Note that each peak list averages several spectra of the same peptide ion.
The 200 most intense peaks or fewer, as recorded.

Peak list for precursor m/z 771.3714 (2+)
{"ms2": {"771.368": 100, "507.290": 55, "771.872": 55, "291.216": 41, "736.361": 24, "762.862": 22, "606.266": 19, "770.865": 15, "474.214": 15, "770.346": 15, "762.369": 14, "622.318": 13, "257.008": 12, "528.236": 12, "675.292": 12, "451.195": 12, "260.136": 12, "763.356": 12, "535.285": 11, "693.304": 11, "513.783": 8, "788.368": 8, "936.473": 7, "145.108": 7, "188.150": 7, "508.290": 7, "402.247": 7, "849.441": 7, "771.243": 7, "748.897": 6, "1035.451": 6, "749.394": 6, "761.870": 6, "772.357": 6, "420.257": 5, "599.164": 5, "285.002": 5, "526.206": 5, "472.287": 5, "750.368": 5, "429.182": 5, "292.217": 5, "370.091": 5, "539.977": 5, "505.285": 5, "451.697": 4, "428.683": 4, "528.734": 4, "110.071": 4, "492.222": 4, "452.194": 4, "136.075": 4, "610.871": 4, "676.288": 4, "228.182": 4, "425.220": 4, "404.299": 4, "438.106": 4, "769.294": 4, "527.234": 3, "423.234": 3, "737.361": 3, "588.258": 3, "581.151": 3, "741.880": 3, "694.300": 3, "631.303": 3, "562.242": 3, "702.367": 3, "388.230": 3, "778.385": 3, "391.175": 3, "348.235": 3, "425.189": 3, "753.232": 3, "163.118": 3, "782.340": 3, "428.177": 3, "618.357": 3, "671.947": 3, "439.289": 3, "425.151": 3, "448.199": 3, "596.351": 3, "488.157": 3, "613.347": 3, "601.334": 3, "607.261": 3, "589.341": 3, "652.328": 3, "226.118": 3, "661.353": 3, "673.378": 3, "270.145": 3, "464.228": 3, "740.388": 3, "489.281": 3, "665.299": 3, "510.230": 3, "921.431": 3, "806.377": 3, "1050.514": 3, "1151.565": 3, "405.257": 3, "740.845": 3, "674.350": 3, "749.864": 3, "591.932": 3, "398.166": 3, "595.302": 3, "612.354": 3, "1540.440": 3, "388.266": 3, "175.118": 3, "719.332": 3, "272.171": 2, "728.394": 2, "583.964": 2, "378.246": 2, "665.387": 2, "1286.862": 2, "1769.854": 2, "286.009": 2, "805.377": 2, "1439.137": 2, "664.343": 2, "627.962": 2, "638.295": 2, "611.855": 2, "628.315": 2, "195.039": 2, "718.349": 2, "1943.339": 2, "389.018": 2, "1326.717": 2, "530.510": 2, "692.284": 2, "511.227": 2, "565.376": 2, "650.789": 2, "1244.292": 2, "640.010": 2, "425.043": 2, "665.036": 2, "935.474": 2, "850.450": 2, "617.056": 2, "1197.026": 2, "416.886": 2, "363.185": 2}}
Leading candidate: [iTRAQ4plex]-DMTNSINDSEK[iTRAQ4plex] (0.99)
Theoretical neutral mass: 1540.7283 Da; Matched intensity: 56%; Backbone bonds with an ion: 10 of 10
Peaks accounted for:
* 145.11 = cleaved tag
* 260.14 = b1
* 291.22 = y1
* 292.22 = y1 13C
* 363.19 = a2
* 391.18 = b2
* 402.25 = y2-H2O
* 420.26 = y2
* 425.22 = y6²⁺
* 464.23 = a3
* 474.21 = b3-H2O
* 489.28 = y3-H2O
* 492.22 = b3
* 507.29 = y3
* 508.29 = y3 13C
* 588.26 = b4-H2O
* 606.27 = b4
* 607.26 = b4 13C
* 622.32 = y4
* 665.30 = a5
* 675.29 = b5-H2O
* 676.29 = b5-H2O 13C
* 693.30 = b5
* 694.30 = b5 13C
* 718.35 = y5-H2O
* 719.33 = y5-NH3
* 736.36 = y5
* 737.36 = y5 13C
* 762.37 = parent-H2O²⁺
* 762.86 = parent-NH3²⁺
* 763.36 = parent-NH3²⁺ 13C
* 771.37 = parent²⁺
* 771.87 = parent²⁺ 13C
* 778.39 = a6
* 788.37 = b6-H2O
* 806.38 = b6
* 849.44 = y6
* 850.45 = y6 13C
* 936.47 = y7
* 1035.45 = b8
* 1050.51 = y8
* 1151.57 = y9

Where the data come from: organism=Plasmodium falciparum. MS/MS fragmentation: HCD.